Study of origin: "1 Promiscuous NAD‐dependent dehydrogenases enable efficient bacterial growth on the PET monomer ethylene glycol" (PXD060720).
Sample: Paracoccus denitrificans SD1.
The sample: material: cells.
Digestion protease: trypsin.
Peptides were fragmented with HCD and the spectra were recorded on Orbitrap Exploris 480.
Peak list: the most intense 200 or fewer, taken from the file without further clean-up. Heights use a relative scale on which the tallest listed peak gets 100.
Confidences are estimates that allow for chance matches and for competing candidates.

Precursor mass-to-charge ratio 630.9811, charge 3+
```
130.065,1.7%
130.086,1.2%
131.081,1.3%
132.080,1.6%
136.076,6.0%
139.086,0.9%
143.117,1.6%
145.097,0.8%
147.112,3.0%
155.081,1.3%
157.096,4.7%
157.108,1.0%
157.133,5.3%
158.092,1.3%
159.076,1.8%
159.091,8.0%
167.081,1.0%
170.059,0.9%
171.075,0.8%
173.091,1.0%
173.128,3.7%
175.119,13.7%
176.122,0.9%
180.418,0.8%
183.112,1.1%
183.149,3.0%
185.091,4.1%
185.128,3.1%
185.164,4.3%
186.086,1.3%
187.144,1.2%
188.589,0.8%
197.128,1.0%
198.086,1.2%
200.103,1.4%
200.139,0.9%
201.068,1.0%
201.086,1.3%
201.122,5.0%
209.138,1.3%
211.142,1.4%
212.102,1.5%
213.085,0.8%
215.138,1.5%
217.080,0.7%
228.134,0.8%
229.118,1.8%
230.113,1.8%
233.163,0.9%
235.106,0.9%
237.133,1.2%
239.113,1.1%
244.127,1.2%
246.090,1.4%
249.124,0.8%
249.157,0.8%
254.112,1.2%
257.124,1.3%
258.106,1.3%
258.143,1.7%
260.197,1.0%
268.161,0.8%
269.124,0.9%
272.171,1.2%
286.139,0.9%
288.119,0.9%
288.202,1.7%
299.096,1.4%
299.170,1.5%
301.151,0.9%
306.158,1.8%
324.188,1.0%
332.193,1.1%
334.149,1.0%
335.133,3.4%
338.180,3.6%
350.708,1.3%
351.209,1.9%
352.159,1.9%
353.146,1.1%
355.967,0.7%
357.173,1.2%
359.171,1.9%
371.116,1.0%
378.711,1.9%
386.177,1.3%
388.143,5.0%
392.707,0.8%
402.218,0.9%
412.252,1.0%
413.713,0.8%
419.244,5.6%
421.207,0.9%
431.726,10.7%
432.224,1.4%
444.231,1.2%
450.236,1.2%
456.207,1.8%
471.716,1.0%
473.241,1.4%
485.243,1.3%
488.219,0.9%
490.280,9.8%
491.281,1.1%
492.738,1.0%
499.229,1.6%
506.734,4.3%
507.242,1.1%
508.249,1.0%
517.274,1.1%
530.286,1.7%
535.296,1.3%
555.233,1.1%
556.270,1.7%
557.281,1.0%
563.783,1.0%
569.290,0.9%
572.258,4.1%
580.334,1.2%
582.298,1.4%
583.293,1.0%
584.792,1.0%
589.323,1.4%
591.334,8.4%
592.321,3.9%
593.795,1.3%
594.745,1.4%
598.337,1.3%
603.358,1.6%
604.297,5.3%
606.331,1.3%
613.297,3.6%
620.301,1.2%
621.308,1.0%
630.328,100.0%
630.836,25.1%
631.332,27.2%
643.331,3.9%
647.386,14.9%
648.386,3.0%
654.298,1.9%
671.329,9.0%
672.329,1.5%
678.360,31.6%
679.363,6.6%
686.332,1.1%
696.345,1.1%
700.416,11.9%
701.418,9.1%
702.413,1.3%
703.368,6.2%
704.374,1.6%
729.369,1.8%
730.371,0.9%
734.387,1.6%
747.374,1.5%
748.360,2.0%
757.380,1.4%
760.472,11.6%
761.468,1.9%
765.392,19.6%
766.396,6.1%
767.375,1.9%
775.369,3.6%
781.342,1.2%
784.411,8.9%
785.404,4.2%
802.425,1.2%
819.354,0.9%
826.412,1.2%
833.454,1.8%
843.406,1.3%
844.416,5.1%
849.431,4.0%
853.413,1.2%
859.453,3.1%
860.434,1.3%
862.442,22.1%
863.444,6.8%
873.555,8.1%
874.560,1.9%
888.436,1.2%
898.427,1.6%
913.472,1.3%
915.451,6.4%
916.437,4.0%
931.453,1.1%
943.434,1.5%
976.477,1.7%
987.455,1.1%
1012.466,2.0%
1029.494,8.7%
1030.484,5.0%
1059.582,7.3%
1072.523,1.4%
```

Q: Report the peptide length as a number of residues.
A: It has 16 residues.

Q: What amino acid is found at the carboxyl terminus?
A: R, arginine.

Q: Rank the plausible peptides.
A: WFTHVLMNPSSTAMIR
How sure: 99%
Not ruled out: none in contention

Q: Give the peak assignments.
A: y1 175.119, y2 288.202, y3 419.244, y4 490.280, y5 591.334, y6 678.360, y7 765.392, y8 862.442, y8++ 431.726, y9 976.477, b2 334.149, b4 572.258, b5 671.329, b6 784.411, b6++ 392.707, b7 915.451, b8 1029.494, b9++ 563.783, y1-H2O 157.108, y1-NH3 158.092, y3-NH3 402.218, y4-NH3++ 237.133, y7-H2O 747.374, y7-NH3 748.360, y15-NH3++ 844.416, b8-NH3 1012.466, b8-NH3++ 506.734, a2 306.158, a5 643.331, TA-CO internal 145.097, TA-H2O internal 155.081, PS-CO internal 157.096, PS-H2O internal 167.081, TA internal 173.091, PS internal 185.091, NP internal 212.102, TH internal 239.113, MN internal 246.090, FT internal 249.124, THV internal 338.180, imm W 159.091, y1 isotope 176.122, y8++ isotope 432.224, y4 isotope 491.281, b5 isotope 672.329, y6 isotope 679.363, y7 isotope 766.396, y8 isotope 863.444